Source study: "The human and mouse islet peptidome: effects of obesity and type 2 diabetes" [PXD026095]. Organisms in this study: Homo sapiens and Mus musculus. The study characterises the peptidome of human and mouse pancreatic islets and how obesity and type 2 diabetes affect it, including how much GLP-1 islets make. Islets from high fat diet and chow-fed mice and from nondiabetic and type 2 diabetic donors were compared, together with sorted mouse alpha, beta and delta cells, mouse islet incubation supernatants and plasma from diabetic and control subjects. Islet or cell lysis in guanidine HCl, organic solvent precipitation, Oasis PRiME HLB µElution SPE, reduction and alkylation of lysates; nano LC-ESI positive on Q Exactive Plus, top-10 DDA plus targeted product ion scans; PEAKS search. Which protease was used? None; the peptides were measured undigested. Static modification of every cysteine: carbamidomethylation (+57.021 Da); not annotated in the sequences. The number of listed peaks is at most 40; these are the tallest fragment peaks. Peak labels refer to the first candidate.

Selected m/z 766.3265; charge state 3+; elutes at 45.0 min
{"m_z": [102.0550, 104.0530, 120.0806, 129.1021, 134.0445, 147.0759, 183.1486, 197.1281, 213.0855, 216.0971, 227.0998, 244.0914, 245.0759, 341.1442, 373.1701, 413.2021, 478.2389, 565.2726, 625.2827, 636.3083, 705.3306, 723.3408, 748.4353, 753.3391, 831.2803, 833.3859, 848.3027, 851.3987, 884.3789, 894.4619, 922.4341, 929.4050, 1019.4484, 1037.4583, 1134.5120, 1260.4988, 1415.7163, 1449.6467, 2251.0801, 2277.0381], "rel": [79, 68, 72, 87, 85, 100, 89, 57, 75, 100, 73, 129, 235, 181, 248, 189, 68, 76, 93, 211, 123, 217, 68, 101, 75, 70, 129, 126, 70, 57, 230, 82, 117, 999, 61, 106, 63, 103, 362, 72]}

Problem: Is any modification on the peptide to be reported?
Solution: No, nothing to report.

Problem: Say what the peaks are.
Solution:
ion	m/z
y1	134.0445
y7	848.3027
y11	1260.4988
b4	478.2389
b5	565.2726
b6	636.3083
b7	723.3408
b8	851.3987
b9	922.4341
b10	1037.4583
b11	1134.5120
b14	1449.6467
y2-H2O	245.0759
y7-NH3	831.2803
b7-H2O	705.3306
b8-H2O	833.3859
b10-H2O	1019.4484
internal DP	213.0855
internal SQ	216.0971
internal DQ	244.0914
internal PDQ	341.1442
internal DPLS	413.2021
internal PLSDPD	625.2827
Imm-E	102.0550
Imm-M	104.0530
Imm-F	120.0806

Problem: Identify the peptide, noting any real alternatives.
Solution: SRSFSASQADPLSDPDQMNED [very strong, 99%]

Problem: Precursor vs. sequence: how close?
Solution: Against the calculated m/z of 766.3256, the error is +1.2 ppm.

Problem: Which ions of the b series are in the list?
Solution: b4, b5, b6, b7, b8, b9, b10, b11 and b14.

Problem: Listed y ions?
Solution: y1, y7 and y11.

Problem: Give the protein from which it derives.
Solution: Pro-glucagon (GCG, P01275, Homo sapiens), residues 30 to 50.